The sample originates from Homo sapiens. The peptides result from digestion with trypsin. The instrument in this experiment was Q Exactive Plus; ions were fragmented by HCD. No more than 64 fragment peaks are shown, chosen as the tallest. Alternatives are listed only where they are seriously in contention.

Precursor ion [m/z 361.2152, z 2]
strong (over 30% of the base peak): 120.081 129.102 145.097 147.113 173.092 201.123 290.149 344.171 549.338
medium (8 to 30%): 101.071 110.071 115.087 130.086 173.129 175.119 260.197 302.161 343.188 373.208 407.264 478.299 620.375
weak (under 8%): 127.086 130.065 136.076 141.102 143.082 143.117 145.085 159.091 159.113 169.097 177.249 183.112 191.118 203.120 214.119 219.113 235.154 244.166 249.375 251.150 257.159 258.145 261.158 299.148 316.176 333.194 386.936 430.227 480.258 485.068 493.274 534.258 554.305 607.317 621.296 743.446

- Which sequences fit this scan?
  TAAAFLK
Reliability: very high

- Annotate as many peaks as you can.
    147.113 y(1)
  260.197 y(2)
  407.264 y(3)
  478.299 y(4)
  549.338 y(5)
  620.375 y(6)
  173.092 b(2)
  129.102 y(1)-H2O
  130.086 y(1)-NH3
  145.097 a(2)
  115.087 int(AA-CO)
  143.082 int(AA)
  191.118 int(AF-CO)
  214.119 int(AAA)
  219.113 int(AF)
  261.158 int(FL)
  290.149 int(AAF)
  120.081 immonium F

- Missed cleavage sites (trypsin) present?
  No.

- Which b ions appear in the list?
  b2.